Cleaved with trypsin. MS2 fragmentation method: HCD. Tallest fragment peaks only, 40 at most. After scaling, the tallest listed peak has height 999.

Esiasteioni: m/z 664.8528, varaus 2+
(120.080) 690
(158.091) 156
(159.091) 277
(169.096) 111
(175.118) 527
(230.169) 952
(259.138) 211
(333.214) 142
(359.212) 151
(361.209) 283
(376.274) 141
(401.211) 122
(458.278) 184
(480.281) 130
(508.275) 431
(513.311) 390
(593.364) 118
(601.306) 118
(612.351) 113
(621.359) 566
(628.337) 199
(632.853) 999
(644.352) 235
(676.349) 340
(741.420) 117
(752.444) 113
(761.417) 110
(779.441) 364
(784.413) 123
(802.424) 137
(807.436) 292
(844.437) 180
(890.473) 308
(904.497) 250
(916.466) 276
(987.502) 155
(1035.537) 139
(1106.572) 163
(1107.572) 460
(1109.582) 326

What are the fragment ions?
175.118 -> y1 +R, 361.209 -> b1 +(+229.16)-M, 508.275 -> b2 +F, 621.359 -> b3 +L, 807.436 -> b4 +W, 158.091 -> y1-17, 259.138 -> y2-17, 904.497 -> y7-64, 890.473 -> b5-64, 1035.537 -> b6-18, 333.214 -> a1, 480.281 -> a2, 593.364 -> a3, 779.441 -> a4, 632.853 -> parent-64^2+, 120.080 -> immonium F, 159.091 -> immonium W, 230.169 -> intact tag

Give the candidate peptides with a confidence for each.
(+229.16)-MFLWM(+15.99)VTR
Estimated confidence: firm, 99%

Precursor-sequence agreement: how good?
m/z calculated: 664.8565. Resulting error: -5.5 ppm.

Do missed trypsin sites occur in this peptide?
None present.